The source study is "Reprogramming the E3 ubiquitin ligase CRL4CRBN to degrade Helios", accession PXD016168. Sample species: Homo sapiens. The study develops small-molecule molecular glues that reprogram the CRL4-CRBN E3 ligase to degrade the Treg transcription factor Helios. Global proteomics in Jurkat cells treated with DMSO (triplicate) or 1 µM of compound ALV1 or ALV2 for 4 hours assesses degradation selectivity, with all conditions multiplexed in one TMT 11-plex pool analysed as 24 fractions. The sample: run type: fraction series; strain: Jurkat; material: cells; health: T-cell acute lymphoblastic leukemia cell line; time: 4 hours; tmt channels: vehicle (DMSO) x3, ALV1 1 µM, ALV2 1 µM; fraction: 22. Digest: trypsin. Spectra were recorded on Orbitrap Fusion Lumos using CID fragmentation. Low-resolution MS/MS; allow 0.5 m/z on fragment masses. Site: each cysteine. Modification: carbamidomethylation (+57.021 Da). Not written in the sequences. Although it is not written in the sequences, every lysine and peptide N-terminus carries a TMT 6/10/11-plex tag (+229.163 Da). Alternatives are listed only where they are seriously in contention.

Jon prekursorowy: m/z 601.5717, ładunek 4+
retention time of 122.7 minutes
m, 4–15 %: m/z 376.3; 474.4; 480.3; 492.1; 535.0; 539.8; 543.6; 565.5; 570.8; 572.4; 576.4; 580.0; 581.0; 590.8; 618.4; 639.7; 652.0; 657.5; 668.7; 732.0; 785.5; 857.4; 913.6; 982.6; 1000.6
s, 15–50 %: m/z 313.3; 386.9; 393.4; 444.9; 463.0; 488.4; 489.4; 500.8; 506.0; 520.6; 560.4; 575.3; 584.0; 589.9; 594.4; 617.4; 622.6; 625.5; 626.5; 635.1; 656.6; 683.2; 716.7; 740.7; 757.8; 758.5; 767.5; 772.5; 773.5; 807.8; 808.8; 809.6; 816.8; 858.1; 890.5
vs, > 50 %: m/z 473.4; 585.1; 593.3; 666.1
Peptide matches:
- YSIPPHDTQYTVFHSLIR: very strong
Elemental formula: C109[13C]4H168N27[15N]O30
Intensity explained: 33%
Source protein: Cyclin-G-associated kinase (GAK, O14976)
Organism: Homo sapiens
Precursor neutral mass: 2402.258 Da
Marked peaks:
488.4 y_4
625.5 y_5
772.5 y_6
386.9 y_6^2
683.2 y_11^2
740.7 y_12^2
857.4 y_14^2
393.4 b_1
480.3 b_2
593.3 b_3
463.0 b_6^2
520.6 b_7^2
635.1 b_9^2
716.7 b_10^2
565.5 a_3
489.4 y_4 iso1
594.4 b_3 iso1
626.5 y_5 iso1
773.5 y_6 iso1